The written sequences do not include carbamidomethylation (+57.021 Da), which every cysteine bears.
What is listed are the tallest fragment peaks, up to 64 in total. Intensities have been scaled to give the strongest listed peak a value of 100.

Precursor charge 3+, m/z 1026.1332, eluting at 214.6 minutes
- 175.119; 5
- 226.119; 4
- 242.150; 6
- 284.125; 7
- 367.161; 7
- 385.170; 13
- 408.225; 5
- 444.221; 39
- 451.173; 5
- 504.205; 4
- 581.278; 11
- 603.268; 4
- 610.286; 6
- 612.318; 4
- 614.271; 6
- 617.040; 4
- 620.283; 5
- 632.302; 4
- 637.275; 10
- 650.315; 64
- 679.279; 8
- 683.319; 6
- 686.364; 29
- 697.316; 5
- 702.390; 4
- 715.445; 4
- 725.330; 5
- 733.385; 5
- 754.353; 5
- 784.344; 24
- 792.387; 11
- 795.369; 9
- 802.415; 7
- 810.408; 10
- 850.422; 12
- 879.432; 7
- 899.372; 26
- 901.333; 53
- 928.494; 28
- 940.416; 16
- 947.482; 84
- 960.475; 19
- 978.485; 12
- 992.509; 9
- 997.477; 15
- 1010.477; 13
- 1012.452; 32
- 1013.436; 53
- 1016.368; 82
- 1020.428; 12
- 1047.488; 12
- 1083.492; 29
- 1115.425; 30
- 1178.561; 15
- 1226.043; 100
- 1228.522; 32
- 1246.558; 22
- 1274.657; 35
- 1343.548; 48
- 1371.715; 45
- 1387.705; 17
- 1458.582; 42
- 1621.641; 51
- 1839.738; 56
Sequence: LQPGETPQSISVFAYDDLVDCCHPGDR (confidence 99%)
Theoretical neutral mass: 3075.3702 Da; Share of listed intensity explained: 48%; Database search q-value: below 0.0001; Source protein: DNA helicase (BN1205_070150, A0A125YPL0); Protein's organism: Toxoplasma gondii; Precursor neutral mass: 3075.378 Da
Interpreted peaks: 175.119 -> y1, 444.221 -> y4, 581.278 -> y5, 901.333 -> y7, 451.173 -> y7²⁺, 1016.368 -> y8, 1115.425 -> y9, 1228.522 -> y10, 1343.548 -> y11, 1458.582 -> y12, 1621.641 -> y13, 1839.738 -> y15, 1013.436 -> y17²⁺, 1226.043 -> y21²⁺, 242.150 -> b2, 226.119 -> QP internal, 284.125 -> PGE internal, 385.170 -> PGET internal, 610.286 -> PGETPQ internal

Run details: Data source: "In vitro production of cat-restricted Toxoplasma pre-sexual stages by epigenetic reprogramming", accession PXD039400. Organisms in this study: Homo sapiens and Toxoplasma gondii RH. Conditions of this sample: strain: RH AP2XII-1 mAID / AP2XI-2 mAID; material: infected human foreskin fibroblast cells; genotype: AP2XII-1 and AP2XI-2 conditional double knockdown (auxin-inducible degron); treatment: indole-3-acetic acid (AP2 depletion); time: 48 h; medium: DMEM with 10% fetal bovine serum. The proteins were cleaved with trypsin. Mass spectrometer used: Q Exactive HF.